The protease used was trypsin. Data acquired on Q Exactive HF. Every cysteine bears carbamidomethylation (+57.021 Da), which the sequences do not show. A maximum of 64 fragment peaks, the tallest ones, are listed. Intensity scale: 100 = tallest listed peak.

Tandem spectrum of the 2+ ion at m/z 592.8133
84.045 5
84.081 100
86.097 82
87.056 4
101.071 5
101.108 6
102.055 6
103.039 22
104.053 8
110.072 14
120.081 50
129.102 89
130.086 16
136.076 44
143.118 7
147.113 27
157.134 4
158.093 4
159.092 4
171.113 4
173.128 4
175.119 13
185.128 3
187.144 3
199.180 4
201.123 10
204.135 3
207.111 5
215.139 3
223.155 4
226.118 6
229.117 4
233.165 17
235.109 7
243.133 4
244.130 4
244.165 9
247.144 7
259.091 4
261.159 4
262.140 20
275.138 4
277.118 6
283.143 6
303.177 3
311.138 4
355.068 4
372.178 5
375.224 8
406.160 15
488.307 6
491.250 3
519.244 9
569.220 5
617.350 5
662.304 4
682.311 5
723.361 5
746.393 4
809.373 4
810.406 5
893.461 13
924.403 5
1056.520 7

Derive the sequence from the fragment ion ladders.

Given a precursor m/z of 592.8133 and a charge of 2+, the neutral mass equals 1183.612 Da.

In the y series, reading runs from the C-terminus and begins at water plus a proton (19.018):
y1 147.113: +128.095 = K
y2 262.140: +115.027 = D
y3 375.224: +113.084 = L/I
y4 488.307: +113.083 = L/I
y5 617.350: +129.043 = E
y6 746.393: +129.043 = E
y7 893.461: +147.068 = F
y8 1056.520: +163.059 = Y
Final y -> MH+: 128.10 = K

Match = KYFEELIDK, mass (calc.) = 1183.612 Da. Telling L from I takes more than these masses.

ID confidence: almost certain
Fragment ions: immonium E-H2O 84.045, immonium K-NH3 84.081, immonium L/I 86.097, a1 101.108, immonium E 102.055, immonium F 120.081, y1-H2O 129.102, y1-NH3 130.086, immonium Y 136.076, y1 147.113, y2-H2O 244.130, y2 262.140, b2-NH3 275.138, int(EEL) 372.178, y3 375.224, int(FEE) 406.160, y4 488.307, int(FEEL) 519.244, int(YFEE) 569.220, y5 617.350, y6 746.393, b6 810.406, y7 893.461, y8 1056.520